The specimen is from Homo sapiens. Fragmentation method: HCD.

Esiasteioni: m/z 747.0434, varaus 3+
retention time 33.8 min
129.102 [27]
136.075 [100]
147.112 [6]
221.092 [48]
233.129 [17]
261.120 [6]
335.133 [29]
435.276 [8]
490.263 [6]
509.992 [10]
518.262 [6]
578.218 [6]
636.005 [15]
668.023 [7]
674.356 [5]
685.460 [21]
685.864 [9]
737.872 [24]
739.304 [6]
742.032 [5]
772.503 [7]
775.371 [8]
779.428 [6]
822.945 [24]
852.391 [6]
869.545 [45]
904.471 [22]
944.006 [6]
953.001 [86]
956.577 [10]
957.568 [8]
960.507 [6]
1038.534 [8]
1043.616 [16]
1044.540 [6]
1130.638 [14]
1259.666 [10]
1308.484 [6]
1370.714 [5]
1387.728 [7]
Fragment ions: immonium Y 136.075, y18^2 953.001, b2 221.092, y8 869.545, b3 335.133, y1-H2O 129.102, y16^2 822.945, y17^2 904.471, y6 685.460, y10 1043.616, y11 1130.638, y9 956.577, y13-NH3^2 685.864, y8^2 435.276, y20^2 1038.534, y13 1387.728, y18-H2O^2 944.006, b5-NH3 578.218, y1 147.112, y15^2 779.428, b8 852.391, PYSGI internal 518.262, b7 739.304, y13-NH3 1370.714
Peptide: YGNPYSGIQESSSPSPLSIKK
Probability: 99%
Calculated monoisotopic mass: 2238.1168 Da
Protein's organism: Homo sapiens
Measured neutral mass: 2238.108 Da